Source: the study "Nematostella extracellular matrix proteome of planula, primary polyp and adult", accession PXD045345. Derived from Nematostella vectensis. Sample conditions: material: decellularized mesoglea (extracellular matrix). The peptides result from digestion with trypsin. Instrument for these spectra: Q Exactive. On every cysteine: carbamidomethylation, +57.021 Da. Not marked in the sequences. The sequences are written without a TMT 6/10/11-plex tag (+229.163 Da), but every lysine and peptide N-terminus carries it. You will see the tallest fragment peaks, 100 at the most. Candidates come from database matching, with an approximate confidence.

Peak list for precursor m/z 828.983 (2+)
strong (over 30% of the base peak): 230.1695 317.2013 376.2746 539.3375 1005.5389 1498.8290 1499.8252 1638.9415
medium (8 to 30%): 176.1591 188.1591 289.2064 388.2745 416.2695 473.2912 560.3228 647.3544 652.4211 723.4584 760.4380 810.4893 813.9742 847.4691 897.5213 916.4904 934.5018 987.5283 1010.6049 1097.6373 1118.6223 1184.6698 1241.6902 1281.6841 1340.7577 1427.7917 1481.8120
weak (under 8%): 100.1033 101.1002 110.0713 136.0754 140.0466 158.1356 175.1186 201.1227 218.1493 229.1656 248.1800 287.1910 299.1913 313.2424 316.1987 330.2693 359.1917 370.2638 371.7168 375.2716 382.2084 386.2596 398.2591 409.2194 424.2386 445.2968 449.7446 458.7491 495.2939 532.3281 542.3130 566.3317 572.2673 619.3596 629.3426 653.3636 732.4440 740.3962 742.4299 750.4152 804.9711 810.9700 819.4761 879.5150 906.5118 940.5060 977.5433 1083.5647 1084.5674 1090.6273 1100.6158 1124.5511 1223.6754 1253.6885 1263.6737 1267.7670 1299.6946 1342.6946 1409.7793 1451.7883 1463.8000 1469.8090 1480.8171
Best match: SVGSSLSSALYK, confident, 99%
Chemical formula: C68[13C]8H127N15[15N]2O23; Calculated mass: 1655.9500 Da; Bond coverage: 11 of 11; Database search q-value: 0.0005; From protein: VWFA domain-containing protein (NEMVEDRAFT_v1g207953, A7S7E3); Organism: Nematostella vectensis; Order not shown by the fragments: none
Annotation: 230.17 tag ion; 317.20 b1; 376.27 y1; 539.34 y2; 1005.54 b9; 1118.62 b10; 416.27 b2; 897.52 y6; 1241.69 y10; 647.35 b5; 652.42 y3; 760.44 b6; 810.49 y5; 723.46 y4; 388.27 a2; 847.47 b7; 560.32 b4; 934.50 b8; 473.29 b3; 1340.76 y11; 1281.68 b11; 289.21 a1; 1097.64 y8; 987.53 b9-H2O; 1010.60 y7; 916.49 b8-H2O; 1184.67 y9; 732.44 a6; 619.36 a5; 629.34 b5-H2O; 532.33 a4; 977.54 a9; 136.08 imm. Y; 742.43 b6-H2O; 1253.69 a11; 1090.63 a10; 398.26 b2-H2O; 906.51 a8; 819.48 a7; 1100.62 b10-H2O; 1223.68 y10-H2O; 879.52 y6-H2O; 1263.67 b11-H2O; 542.31 b4-H2O; 201.12 int(SL); 359.19 int(LSSA); 445.30 a3